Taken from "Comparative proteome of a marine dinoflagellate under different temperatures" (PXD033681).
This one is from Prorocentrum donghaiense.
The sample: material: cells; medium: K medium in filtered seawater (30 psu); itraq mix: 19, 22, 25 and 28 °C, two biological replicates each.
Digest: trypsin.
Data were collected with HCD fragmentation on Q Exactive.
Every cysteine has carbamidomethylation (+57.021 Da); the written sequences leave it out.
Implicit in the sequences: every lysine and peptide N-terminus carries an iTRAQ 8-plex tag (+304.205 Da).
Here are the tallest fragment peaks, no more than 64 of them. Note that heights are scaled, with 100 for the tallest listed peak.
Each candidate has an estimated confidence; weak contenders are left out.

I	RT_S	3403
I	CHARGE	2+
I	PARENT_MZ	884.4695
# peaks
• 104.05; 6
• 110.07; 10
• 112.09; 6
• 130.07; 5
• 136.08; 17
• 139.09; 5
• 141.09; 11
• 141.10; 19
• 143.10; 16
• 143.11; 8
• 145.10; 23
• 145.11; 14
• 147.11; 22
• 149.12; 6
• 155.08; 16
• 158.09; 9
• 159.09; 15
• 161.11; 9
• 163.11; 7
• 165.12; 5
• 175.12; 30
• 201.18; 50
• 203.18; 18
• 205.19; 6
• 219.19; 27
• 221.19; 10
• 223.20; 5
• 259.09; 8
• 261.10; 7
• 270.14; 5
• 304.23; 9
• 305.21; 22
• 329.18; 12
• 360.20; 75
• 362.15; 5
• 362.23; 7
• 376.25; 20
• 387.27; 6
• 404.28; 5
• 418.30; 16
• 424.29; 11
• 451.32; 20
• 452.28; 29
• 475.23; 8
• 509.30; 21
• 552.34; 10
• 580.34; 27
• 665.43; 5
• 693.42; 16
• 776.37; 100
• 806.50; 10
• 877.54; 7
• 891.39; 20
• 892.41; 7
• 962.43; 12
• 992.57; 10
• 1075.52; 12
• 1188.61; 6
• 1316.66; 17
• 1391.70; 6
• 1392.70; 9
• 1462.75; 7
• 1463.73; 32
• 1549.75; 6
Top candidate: FGAILAN[Deamidated]GIMDAGGR
Assignment confidence: very high
Next best: none
Mods: deamidation on N7; Calculated monoisotopic mass: 1766.9292 Da; Error: -2.7 ppm; Explained intensity: 50%
Matched peaks: 175.12 = y1 +R, 360.20 = y4 +AGG, 475.23 = y5 +D, 776.37 = y8 +GIM, 891.39 = y9 +N[Deamidated], 962.43 = y10 +A, 1075.52 = y11 +L, 1188.61 = y12 +I, 1316.66 = y14 +GA, 452.28 = b1 +F, 509.30 = b2 +G, 580.34 = b3 +A, 693.42 = b4 +I, 806.50 = b5 +L, 877.54 = b6 +A, 992.57 = b7 +N[Deamidated], 158.09 = y1-NH3, 1391.70 = b11-NH3, 1462.75 = b12-NH3, 424.29 = a1, 552.34 = a3, 665.43 = a4, 104.05 = Imm-M, 112.09 = Imm-R-NH3, 305.21 = whole tag, 1392.70 = b11-NH3 M+1